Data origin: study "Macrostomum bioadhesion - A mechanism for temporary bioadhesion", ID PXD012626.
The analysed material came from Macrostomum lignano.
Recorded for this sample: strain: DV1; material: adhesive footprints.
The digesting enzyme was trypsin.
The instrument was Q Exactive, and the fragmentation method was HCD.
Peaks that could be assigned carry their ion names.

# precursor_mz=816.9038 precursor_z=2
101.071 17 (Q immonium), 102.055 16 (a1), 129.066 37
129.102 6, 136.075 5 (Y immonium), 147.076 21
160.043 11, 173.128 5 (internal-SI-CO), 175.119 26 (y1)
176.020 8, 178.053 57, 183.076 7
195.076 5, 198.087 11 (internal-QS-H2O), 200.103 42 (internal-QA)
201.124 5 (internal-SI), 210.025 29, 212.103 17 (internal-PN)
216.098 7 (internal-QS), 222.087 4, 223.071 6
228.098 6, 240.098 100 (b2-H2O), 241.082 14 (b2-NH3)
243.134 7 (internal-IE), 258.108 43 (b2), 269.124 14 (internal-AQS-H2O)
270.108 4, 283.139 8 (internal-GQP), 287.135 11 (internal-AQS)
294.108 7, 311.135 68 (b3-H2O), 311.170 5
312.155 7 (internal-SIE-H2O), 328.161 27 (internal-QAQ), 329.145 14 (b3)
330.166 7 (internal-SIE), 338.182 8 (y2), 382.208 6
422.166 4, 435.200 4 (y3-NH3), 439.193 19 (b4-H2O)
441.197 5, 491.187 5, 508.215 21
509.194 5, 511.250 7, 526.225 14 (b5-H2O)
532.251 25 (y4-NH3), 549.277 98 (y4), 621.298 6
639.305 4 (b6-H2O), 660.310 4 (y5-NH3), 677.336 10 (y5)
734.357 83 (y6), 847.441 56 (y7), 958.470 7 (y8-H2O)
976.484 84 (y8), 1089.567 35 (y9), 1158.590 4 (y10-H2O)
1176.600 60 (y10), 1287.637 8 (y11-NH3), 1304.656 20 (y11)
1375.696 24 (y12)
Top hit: EQAQSIELGQPNYR (very strong, 99%)
Modifications: none
Elemental formula: C69H109N21O25
Calculated mass: 1631.7903 Da
Share of listed intensity explained: 79%
Backbone bonds with an ion: 11 of 13
Measured neutral mass: 1631.793 Da
Termini: one end was not made by the enzyme
Stretches of unproven order: E1-Q2, P11-N12